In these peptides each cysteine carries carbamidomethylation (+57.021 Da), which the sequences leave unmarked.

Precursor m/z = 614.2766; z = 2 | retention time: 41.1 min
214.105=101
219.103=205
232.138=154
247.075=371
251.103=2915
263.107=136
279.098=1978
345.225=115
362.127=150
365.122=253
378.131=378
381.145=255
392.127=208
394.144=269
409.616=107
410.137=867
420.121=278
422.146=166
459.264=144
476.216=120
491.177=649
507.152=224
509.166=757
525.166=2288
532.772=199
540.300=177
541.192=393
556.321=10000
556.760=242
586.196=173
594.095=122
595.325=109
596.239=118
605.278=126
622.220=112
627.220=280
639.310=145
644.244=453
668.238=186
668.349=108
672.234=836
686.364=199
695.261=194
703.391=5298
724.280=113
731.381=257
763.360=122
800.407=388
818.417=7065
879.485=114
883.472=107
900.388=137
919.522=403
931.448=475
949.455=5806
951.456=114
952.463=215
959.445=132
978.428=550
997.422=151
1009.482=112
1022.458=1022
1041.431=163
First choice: DYMDFPNLGR (99%)
Molecular formula: C54H78N14O17S | Precursor error: -0.3 ppm | Share of listed intensity explained: 81% | Backbone bonds with an ion: 8 of 9 | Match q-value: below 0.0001 | From protein: Polyphosphate kinase (ppk, A0A1M5IBI1) | Location: 297-306 | Organism: Flavobacterium johnsoniae | Measured neutral mass: 1226.539 Da | Order not shown by the fragments: G9-R10
Labelled peaks: {"y2 +GR": 232.14, "y3 +L": 345.23, "y4 +N": 459.26, "y5 +P": 556.32, "y6 +F": 703.39, "y7 +D": 818.42, "y8 +M": 949.46, "y9^2 +Y": 556.76, "b2 +DY": 279.10, "b3 +M": 410.14, "b4 +D": 525.17, "b5 +F": 672.23, "y6-17": 686.36, "y7-18": 800.41, "y8-18": 931.45, "b3-18": 392.13, "b4-18": 507.15, "a2": 251.10, "a5": 644.24, "parent-18^2": 605.28, "int(MD)": 247.08, "int(MDF)": 394.14}

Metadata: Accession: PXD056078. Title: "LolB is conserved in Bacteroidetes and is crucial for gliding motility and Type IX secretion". The sample analysed here came from Flavobacterium johnsoniae. Proteins were proteolysed with trypsin. The mass spectrometer used for acquisition was timsTOF Pro.